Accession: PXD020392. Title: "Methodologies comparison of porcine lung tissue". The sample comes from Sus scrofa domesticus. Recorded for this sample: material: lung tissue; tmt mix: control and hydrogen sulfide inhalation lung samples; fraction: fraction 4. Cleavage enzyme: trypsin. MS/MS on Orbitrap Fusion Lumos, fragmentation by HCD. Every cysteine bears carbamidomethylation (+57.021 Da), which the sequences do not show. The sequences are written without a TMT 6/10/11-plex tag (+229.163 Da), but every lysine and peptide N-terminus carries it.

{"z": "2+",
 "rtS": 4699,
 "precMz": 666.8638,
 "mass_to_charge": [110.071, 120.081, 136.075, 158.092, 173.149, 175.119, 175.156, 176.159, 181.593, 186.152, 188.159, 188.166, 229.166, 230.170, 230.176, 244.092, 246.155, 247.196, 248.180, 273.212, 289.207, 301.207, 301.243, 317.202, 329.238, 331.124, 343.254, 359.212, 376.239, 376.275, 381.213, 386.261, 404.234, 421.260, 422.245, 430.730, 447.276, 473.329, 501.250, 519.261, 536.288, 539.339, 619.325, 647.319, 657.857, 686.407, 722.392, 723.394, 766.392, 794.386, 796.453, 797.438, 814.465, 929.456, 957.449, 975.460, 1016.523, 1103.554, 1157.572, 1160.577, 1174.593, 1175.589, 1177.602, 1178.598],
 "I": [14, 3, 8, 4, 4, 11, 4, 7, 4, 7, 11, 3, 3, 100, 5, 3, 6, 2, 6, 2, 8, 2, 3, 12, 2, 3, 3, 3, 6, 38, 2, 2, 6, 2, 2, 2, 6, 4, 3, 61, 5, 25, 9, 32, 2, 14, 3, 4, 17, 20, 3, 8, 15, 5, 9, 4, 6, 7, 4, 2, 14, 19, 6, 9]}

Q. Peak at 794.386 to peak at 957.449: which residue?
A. Difference 163.063, in line with tyrosine (Y) (residue mass 163.063).

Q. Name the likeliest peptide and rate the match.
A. SSDQFYK
Match confidence: secure

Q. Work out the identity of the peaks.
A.
| m/z | ion |
|---|---|
| 120.081 | immonium F |
| 136.075 | immonium Y |
| 230.170 | tag ion |
| 244.092 | int(DQ) |
| 289.207 | a1 |
| 317.202 | b1 |
| 331.124 | int(SDQ) |
| 376.239 | a2 |
| 376.275 | y1 |
| 404.234 | b2 |
| 501.250 | b3-H2O |
| 519.261 | b3 |
| 539.339 | y2 |
| 619.325 | a4 |
| 647.319 | b4 |
| 657.857 | parent-H2O 2+ |
| 686.407 | y3 |
| 766.392 | a5 |
| 794.386 | b5 |
| 796.453 | y4-H2O |
| 797.438 | y4-NH3 |
| 814.465 | y4 |
| 929.456 | a6 |
| 957.449 | b6 |
| 1016.523 | y6 |